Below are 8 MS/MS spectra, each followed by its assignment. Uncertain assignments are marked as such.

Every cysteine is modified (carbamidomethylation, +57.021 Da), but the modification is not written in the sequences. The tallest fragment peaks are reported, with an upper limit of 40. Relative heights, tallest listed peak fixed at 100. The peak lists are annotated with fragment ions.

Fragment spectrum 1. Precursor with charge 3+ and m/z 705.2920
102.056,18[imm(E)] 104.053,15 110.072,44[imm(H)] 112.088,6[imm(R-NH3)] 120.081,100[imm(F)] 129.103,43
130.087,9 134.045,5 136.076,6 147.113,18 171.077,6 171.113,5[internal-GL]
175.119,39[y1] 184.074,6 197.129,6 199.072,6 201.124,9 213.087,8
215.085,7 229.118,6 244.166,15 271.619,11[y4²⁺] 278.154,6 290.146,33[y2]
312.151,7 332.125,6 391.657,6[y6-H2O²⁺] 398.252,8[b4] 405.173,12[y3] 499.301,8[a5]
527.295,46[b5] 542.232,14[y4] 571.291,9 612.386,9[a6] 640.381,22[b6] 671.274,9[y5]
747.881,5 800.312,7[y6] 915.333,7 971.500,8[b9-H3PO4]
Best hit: RGLAEIFS[+79.9663]DEDEEHDDR via the M+1 peak
P(correct): 0.99

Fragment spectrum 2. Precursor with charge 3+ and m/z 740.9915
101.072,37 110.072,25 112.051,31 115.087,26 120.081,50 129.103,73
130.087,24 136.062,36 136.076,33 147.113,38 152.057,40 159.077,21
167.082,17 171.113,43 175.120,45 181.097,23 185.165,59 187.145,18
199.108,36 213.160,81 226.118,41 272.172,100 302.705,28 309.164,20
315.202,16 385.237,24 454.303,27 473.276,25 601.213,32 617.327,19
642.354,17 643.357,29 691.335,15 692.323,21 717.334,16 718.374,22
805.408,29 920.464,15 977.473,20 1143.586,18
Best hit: not identified

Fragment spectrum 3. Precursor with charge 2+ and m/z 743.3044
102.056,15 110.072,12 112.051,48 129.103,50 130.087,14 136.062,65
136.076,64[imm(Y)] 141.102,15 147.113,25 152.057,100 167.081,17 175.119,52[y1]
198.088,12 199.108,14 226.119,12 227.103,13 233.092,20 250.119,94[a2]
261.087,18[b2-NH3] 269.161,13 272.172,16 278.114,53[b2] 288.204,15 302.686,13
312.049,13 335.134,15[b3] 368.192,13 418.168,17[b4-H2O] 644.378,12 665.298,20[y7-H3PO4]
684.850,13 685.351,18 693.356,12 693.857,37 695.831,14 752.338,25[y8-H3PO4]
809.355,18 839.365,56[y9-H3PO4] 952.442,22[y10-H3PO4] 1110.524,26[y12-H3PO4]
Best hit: NYGTLSSGGGYSS[+79.9663]R
P(correct): 0.55
Could also be: NYGTLSSGGGYS[+79.9663]SR, probability 0.25; NYGTLSS[+79.9663]GGGYSSR, probability 0.15
These differ only in where the modification sits.

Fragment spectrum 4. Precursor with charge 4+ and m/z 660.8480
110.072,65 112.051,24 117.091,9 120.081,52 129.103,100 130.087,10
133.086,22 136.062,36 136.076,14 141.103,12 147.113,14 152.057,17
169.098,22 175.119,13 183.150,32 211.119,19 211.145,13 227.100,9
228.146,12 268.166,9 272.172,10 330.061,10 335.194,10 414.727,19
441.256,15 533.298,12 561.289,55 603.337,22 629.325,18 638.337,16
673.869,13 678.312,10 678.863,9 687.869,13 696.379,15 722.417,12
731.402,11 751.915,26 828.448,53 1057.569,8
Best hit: unknown

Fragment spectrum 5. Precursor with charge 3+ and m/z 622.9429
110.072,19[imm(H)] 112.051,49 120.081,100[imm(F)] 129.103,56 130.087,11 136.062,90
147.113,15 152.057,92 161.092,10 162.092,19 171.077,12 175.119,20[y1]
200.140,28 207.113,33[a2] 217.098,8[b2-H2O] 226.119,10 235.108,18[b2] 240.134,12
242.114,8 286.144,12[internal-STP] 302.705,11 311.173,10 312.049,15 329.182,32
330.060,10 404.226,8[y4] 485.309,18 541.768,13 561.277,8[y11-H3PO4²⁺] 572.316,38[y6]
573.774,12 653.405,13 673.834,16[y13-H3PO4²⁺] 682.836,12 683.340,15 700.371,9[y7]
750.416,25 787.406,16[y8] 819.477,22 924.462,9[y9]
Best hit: FSSTPQS[+79.9663]QHSQPASAAR
P(correct): 0.65
Could also be: FSST[+79.9663]PQSQHSQPASAAR, probability 0.20; FSS[+79.9663]TPQSQHSQPASAAR, probability 0.10
These differ only in where the modification sits.

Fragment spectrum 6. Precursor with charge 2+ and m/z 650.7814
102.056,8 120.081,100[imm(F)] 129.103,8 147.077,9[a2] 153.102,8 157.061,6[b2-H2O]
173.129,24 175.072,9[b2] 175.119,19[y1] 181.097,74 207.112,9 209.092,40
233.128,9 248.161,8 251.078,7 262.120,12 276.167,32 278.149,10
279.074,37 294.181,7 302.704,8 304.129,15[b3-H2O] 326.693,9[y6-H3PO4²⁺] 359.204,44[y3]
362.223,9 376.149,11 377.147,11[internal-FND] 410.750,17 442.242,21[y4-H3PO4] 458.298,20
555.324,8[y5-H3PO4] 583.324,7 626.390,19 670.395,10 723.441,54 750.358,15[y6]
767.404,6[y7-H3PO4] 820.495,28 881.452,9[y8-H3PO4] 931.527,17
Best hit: SSFNDPLT[+79.9663]PSR
P(correct): 0.98

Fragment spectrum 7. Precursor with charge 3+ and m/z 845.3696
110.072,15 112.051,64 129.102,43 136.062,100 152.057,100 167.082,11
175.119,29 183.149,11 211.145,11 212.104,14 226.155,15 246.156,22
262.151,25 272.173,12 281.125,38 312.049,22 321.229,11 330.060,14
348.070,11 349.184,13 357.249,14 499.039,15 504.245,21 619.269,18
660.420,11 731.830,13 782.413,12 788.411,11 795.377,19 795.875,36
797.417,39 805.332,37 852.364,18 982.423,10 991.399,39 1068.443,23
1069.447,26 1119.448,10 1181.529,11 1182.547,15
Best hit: no reliable match

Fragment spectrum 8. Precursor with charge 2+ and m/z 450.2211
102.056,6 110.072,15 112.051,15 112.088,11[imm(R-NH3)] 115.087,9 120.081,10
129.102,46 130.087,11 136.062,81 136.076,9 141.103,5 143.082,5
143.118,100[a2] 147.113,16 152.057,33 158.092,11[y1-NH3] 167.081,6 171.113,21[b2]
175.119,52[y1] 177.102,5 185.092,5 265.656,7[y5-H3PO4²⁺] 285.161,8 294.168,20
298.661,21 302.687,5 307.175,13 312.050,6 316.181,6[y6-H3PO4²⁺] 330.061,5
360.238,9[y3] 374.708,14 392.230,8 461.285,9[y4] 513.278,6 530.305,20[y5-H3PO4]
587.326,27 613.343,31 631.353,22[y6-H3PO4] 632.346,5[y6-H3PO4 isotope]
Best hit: GLTS[+79.9663]TGKR
P(correct): 0.95

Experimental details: The sample originates from Neurospora crassa. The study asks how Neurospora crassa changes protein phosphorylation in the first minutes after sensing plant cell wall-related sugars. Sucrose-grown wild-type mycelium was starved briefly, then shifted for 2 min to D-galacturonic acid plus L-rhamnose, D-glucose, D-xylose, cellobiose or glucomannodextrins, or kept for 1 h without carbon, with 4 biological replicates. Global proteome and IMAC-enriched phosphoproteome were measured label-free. The mass spectrometer was Q Exactive.